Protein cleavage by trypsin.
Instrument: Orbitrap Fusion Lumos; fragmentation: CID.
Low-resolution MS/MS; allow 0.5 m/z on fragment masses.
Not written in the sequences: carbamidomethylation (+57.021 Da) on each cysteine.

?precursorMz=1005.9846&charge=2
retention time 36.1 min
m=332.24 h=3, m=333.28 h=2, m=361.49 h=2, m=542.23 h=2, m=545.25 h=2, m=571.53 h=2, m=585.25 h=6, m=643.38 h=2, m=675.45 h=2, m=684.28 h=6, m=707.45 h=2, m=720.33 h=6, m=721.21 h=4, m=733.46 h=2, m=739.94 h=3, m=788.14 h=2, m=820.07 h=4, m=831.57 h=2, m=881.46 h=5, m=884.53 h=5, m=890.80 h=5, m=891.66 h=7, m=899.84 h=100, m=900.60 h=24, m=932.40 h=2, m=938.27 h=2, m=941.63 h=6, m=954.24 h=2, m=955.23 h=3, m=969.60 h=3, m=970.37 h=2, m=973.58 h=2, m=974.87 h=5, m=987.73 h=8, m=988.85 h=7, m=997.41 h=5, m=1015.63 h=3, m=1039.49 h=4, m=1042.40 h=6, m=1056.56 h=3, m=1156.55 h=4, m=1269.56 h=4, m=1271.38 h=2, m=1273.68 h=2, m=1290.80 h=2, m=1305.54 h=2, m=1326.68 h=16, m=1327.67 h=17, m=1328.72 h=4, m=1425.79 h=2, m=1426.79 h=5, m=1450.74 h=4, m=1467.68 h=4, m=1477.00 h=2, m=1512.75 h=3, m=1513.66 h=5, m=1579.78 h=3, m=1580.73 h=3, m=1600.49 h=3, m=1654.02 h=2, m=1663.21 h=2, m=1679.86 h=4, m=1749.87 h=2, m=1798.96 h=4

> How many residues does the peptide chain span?
The peptide is 19 residues long.

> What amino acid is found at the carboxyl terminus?
Lysine (K)

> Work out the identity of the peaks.
y7+ 884.53 | y9+ 1042.40 | y10+ 1156.55 | y12+ 1327.67 | y13+ 1426.79 | y14+ 1513.66 | y17+ 1798.96 | y17++ 899.84 | b6+ 585.25 | b7+ 684.28 | b10+ 969.60 | b11+ 1056.56 | b13+ 1290.80 | b14+ 1450.74 | b15+ 1579.78 | b17+ 1749.87 | b11-NH3+ 1039.49 | b13-NH3+ 1273.68 | a10+ 941.63 | y12+ isotope 1328.72 | b15+ isotope 1580.73

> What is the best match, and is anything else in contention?
IVPTSSVGNNSAYCEVADK (90%)

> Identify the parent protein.
Acetyl-CoA hydrolase (L860_06380, A0A9X5R3K9), residues 145 to 163; it is shared, with other genes numbering 1.

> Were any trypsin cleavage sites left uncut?
None were missed.

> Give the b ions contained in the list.
b6, b7, b10, b11, b13, b14, b15 and b17.

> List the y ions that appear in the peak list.
y7, y9, y10, y12, y13, y14 and y17.